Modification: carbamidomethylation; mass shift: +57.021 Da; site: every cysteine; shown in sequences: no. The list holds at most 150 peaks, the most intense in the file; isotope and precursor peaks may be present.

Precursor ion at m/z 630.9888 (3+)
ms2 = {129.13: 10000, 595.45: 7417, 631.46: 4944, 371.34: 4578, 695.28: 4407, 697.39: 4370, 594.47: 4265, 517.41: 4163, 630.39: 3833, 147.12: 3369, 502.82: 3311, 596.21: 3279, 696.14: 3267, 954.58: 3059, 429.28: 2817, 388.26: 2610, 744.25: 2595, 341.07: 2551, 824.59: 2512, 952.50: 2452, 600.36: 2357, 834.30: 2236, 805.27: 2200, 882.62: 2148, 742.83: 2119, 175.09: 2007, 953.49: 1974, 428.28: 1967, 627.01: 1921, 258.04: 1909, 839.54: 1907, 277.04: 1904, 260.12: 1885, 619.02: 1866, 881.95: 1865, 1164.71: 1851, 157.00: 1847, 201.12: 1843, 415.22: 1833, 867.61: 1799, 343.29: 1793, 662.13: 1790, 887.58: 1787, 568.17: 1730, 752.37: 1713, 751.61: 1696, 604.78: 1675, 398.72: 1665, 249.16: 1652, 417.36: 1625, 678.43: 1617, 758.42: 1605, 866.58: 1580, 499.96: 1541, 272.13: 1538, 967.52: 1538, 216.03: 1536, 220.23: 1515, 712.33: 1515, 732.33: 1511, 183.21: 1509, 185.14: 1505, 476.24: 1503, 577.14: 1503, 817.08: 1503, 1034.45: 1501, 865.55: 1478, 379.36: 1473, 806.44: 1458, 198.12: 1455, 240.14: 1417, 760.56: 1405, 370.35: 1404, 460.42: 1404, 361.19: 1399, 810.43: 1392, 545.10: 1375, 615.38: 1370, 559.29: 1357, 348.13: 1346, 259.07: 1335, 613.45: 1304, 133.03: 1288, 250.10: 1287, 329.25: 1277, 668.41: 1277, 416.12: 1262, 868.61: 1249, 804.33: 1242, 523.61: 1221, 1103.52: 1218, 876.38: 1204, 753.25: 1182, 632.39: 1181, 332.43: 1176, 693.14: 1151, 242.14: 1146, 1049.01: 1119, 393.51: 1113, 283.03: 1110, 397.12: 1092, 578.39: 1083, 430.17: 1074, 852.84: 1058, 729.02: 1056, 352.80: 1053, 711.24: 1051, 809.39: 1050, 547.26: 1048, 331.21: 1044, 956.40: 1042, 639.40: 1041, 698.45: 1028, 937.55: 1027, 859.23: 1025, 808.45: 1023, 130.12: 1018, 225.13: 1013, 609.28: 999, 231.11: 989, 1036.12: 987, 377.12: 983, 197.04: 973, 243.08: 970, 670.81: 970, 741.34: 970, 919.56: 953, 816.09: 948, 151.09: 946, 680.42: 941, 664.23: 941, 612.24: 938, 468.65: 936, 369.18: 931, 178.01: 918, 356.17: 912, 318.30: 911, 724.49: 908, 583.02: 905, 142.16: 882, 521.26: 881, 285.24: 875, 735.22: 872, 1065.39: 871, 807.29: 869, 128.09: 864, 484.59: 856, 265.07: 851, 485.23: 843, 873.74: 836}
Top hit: KPSDDGKEFEQIEQLK
Posterior probability: 0.99
Other contenders: none
Calculated monoisotopic mass: 1889.9371 Da
Precursor mass error: +4.0 ppm
Intensity explained: 17%
Backbone bonds with an ion: 10 of 15
Assignments: y1 (147.12) | y2 (260.12) | y3 (388.26) | y4 (517.41) | y6 (758.42) | y7 (887.58) | y12^2 (732.33) | y15^2 (881.95) | b4 (428.28) | b6 (600.36) | b8^2 (429.28) | b9^2 (502.82) | b13^2 (752.37) | y1-H2O (129.13) | a3 (285.24)

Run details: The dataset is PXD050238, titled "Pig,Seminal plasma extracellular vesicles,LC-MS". The sample material stems from Sus scrofa domesticus. Conditions of this sample: strain: Yorkshire; material: seminal plasma extracellular vesicles; extract: ultracentrifugation-isolated vesicles, urea lysis, FASP trypsin digest. Digestion of the proteins employed trypsin. MS instrument: Orbitrap Fusion | fragmentation: HCD. Fragments were measured at unit resolution, so match them within 0.5 m/z.